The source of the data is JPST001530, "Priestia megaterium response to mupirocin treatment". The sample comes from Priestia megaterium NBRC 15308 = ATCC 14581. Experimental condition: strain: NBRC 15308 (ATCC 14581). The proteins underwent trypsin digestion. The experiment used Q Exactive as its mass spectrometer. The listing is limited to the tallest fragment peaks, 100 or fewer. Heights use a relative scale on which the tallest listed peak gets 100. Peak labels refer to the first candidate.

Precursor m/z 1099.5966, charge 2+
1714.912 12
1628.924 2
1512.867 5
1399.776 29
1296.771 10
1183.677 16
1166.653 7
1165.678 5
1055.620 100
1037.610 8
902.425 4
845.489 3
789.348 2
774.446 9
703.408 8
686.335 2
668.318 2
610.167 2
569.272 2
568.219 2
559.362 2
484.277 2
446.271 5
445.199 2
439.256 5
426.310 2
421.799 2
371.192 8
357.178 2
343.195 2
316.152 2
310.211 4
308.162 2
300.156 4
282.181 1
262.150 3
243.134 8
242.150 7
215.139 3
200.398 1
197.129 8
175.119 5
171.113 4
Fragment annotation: 175.119 y1, 262.150 y2, 446.271 y4, 559.362 y5, 703.408 y7, 774.446 y8, 845.489 y9, 1055.620 y11, 1183.677 y12, 1296.771 y13, 1399.776 y14, 1512.867 y15, 1714.912 y17, 242.150 b3, 371.192 b4, 484.277 b5, 686.335 b7, 902.425 b9, 1037.610 y11-H2O, 1165.678 y12-H2O, 1166.653 y12-NH3, 668.318 b7-H2O, 343.195 a4, 171.113 internal GL, 215.139 internal LE-CO, 243.134 internal LE, 282.181 internal PLA, 300.156 internal GLE, 316.152 internal ISD
Ranked matches:
  AGLEISDICLQPLAAGSIALSR	99%
PTMs: none | Formula: C95H164N26O31S | Monoisotopic mass: 2197.1777 Da | From protein: Cell division protein FtsA (ftsA, A0A0B6AA32) | Location: 176-197 | Protein's organism: Priestia megaterium | Observed mass: 2197.179 Da | Order not shown by the fragments: A1-L3, S6-D7, P12-L13, G16-S17, A19-L20